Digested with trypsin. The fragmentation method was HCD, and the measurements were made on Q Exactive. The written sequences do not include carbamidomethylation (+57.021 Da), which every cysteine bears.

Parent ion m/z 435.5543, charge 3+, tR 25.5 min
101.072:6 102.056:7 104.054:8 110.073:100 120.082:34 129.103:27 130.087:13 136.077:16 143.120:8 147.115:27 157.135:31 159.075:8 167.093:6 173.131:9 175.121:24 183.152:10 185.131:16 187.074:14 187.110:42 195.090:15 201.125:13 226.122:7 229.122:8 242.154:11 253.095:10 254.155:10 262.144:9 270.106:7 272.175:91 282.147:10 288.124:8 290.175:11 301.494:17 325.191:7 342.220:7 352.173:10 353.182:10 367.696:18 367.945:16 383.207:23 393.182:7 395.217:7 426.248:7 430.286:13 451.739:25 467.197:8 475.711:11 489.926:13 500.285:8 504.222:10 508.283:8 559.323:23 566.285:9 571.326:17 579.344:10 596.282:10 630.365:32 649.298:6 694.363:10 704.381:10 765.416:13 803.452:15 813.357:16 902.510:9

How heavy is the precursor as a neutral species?
Neutral mass: 1303.641 Da; formula: (m/z − 1.00728) × 3.

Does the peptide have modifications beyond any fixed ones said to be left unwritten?
None.

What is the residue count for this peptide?
12 residues long.

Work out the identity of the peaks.
147.115 = y1; 262.144 = y2; 393.182 = y3; 813.357 = y7; 475.711 = y8(2+); 504.222 = y9(2+); 596.282 = y11(2+); 185.131 = b2; 290.175 = b6(2+); 129.103 = y1-H2O; 130.087 = y1-NH3; 467.197 = y8-NH3(2+); 765.416 = b8-H2O; 383.207 = b8-H2O(2+); 157.135 = a2; 242.154 = int ALG; 102.056 = immonium E; 104.054 = immonium M; 110.073 = immonium H; 120.082 = immonium F

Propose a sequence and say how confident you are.
IALGHSGFEMDK
ID confidence: 99%
Other possibilities: none

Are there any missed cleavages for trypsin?
None present.

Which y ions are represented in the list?
y1, y2, y3, y7, y8, y9 and y11.

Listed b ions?
b2 and b6.

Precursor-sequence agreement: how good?
The calculated m/z equals 435.5483; accordingly, the error equals +13.8 ppm.